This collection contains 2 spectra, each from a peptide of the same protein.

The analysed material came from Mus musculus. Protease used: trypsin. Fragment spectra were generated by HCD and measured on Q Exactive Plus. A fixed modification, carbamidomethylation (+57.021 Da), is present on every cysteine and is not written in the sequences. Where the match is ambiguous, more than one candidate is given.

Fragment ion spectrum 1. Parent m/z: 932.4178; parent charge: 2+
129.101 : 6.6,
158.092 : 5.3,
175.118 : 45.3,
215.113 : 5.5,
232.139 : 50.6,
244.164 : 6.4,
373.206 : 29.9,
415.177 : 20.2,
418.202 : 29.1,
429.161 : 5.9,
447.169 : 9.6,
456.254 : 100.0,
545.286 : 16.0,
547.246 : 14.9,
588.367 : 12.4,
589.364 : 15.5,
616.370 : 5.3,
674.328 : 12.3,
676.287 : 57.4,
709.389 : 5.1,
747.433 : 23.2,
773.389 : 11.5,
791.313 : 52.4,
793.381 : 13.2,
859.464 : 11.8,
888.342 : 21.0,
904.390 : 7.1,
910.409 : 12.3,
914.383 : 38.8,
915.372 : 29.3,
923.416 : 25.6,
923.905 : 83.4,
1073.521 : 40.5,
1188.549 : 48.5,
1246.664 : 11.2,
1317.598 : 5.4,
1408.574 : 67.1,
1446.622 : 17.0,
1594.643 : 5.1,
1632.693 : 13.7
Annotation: {"175.12": "y1+ +R", "232.14": "y2+ +G", "418.20": "y4+ +GE", "547.25": "y5+ +E", "676.29": "y6+ +E", "791.31": "y7+ +D", "1408.57": "y13+", "1594.64": "y15+ +AD", "456.25": "b4+", "1073.52": "b10+", "1188.55": "b11+ +D", "1317.60": "b12+ +E", "1446.62": "b13+ +E", "1632.69": "b15+ +GE", "158.09": "y1-NH3+", "215.11": "y2-NH3+", "923.42": "p-H2O++", "923.91": "p-NH3++"}
Top candidate: RIADSSVQTDDEEGEGR - confident, 99%

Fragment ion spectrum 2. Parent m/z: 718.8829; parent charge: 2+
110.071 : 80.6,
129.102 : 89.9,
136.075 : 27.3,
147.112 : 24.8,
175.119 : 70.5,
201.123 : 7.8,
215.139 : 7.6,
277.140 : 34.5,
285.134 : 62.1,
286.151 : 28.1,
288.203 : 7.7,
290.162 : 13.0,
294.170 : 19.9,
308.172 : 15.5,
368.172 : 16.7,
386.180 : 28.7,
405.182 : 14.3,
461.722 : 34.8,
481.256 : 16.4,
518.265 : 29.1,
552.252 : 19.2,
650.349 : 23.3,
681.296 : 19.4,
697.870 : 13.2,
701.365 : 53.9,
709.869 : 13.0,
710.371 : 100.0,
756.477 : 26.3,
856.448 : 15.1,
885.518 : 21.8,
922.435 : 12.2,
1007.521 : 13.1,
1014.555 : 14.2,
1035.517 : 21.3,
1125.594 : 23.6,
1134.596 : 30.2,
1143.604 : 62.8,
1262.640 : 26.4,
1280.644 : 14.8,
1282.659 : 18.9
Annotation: {"175.12": "y1+ +R", "756.48": "y6+", "885.52": "y7+ +E", "1014.56": "y8+ +E", "1143.60": "y9+ +E", "650.35": "y10++ +R", "294.17": "b2+ +HR", "552.25": "b4+ +EE", "681.30": "b5+ +E", "405.18": "b6++ +Q", "922.44": "b7+ +L", "461.72": "b7++", "1035.52": "b8+ +L", "518.27": "b8++", "1134.60": "b9+ +V", "1262.64": "b10+ +Q", "286.15": "y2-NH3+", "1125.59": "y9-H2O+", "1282.66": "y10-NH3+", "277.14": "b2-NH3+", "1007.52": "a8+", "709.87": "p-H2O++", "710.37": "p-NH3++", "110.07": "imm. H"}
Top candidate: HREEEQLLVQR - confident, 99%

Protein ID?
Protein bassoon (Bsn, O88737).